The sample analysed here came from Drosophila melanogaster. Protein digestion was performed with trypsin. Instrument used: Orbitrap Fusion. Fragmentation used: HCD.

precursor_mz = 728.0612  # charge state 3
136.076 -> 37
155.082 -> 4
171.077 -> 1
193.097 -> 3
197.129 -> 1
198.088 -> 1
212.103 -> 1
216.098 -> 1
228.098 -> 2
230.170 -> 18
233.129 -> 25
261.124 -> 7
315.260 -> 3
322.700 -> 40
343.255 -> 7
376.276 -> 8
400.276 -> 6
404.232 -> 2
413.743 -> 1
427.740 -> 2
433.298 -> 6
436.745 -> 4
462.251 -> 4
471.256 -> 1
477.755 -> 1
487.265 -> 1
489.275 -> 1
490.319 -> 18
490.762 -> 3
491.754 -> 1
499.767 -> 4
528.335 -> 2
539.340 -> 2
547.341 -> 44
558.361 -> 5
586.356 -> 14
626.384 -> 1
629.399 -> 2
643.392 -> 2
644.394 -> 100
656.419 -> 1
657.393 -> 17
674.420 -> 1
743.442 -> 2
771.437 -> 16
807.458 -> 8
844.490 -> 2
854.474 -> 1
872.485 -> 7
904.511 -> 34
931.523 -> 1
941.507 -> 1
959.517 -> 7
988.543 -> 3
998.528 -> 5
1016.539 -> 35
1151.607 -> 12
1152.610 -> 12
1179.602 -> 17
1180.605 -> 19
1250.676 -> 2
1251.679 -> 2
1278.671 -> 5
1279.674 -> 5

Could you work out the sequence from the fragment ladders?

The precursor ion (m/z 728.0612, charge 3+) has a neutral mass of 2181.162 Da.

y ladder as read from the C-terminus, with water plus a proton (19.018) as the base:
y1 376.276: +357.258 = K(+229.16)
y2 433.298: +57.022 = G
y3 490.319: +57.021 = G
y4 547.341: +57.022 = G
y5 644.394: +97.053 = P
y6 807.458: +163.064 = Y
y7 904.511: +97.053 = P
Delta (MH+ - last y): 1277.66 = a stretch that the mass alone does not identify

b ions in order from the N-terminus, measured from a proton (1.007):
b1 343.255: +342.248 = L/I with the terminal +229.16
b2 400.276: +57.021 = G
b3 586.356: +186.080 = W
b4 657.393: +71.037 = A
b5 771.437: +114.044 = N
b6 872.485: +101.048 = T
b7 959.517: +87.032 = S
b8 1016.539: +57.022 = G
b9 1179.602: +163.063 = Y
b10 1278.671: +99.069 = V

(+229.16)-IGWANTSGYVPYPGGGK(+229.16), calculated mass 2181.162 Da, is the peptide that was matched. The mass differences alone cannot distinguish L from I.

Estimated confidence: firm
Peak identities: y5+ at 644.394, y4+ at 547.341, y5++ at 322.700, Y immonium at 136.076, b8+ at 1016.539, y7+ at 904.511, internal PY-CO at 233.129, b9+ 13C at 1180.605, whole tag at 230.170, y3+ at 490.319, b9+ at 1179.602, b4+ at 657.393, b5+ at 771.437, b3+ at 586.356, a9+ 13C at 1152.610, a9+ at 1151.607, y6+ at 807.458, y1+ at 376.276, internal PY at 261.124, b1+ at 343.255, b6+ at 872.485, b7+ at 959.517, b2+ at 400.276, y2+ at 433.298, b10+ 13C at 1279.674, a3+ at 558.361, b10+ at 1278.671, b8-H2O+ at 998.528, internal PG at 155.082, a1+ at 315.260, a8+ at 988.543, a6+ at 844.490, y6++ at 404.232, a10+ 13C at 1251.679, a4+ at 629.399, a10+ at 1250.676, a5+ at 743.442, b6-H2O+ at 854.474, internal PGG at 212.103, internal VP at 197.129, b7-H2O+ at 941.507, a7+ at 931.523, internal NT-H2O at 198.088, internal NT at 216.098